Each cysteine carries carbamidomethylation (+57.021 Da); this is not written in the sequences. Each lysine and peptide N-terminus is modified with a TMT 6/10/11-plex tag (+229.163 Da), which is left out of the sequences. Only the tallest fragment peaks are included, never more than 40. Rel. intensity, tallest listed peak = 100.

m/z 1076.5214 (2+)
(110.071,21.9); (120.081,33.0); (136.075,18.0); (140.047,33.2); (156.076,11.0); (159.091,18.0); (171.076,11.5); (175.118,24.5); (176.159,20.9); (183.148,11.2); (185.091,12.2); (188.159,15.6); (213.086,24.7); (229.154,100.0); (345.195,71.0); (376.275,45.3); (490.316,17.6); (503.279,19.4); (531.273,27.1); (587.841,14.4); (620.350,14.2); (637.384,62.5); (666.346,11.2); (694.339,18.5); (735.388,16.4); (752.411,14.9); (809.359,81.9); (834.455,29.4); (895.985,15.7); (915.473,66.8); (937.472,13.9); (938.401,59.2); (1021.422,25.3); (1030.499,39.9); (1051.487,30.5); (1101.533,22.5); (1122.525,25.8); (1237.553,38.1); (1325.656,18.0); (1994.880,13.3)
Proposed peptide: DWYDEIADYDFNK
Est. probability: 0.99
Chemical formula: C94[13C]8H140N18[15N]2O31 | Mass error: +3.7 ppm | Matched intensity: 65% | Backbone bonds with an ion: 12 of 12 | Protein: SCP domain-containing protein (NEMVEDRAFT_v1g79411, A7RF72) | Protein's organism: Nematostella vectensis | Measured neutral mass: 2151.028 Da | Termini: one end was not made by the enzyme
Peak annotations:
* 120.081 = immonium F
* 136.075 = immonium Y
* 159.091 = immonium W
* 345.195 = b1
* 376.275 = y1
* 490.316 = y2
* 503.279 = a2
* 531.273 = b2
* 637.384 = y3
* 666.346 = a3
* 694.339 = b3
* 735.388 = y4-NH3
* 752.411 = y4
* 809.359 = b4
* 915.473 = y5
* 938.401 = b5
* 1030.499 = y6
* 1051.487 = b6
* 1101.533 = y7
* 1122.525 = b7
* 1237.553 = b8
* 1325.656 = y9-H2O

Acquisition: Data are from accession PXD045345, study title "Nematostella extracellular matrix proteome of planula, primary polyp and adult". Source organism: Nematostella vectensis. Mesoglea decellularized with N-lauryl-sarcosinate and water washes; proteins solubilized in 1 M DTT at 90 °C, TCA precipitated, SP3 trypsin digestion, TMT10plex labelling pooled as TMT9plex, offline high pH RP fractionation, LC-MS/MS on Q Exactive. The sample: material: decellularized mesoglea (extracellular matrix). Peptides were produced with trypsin as the protease. The instrument was Q Exactive.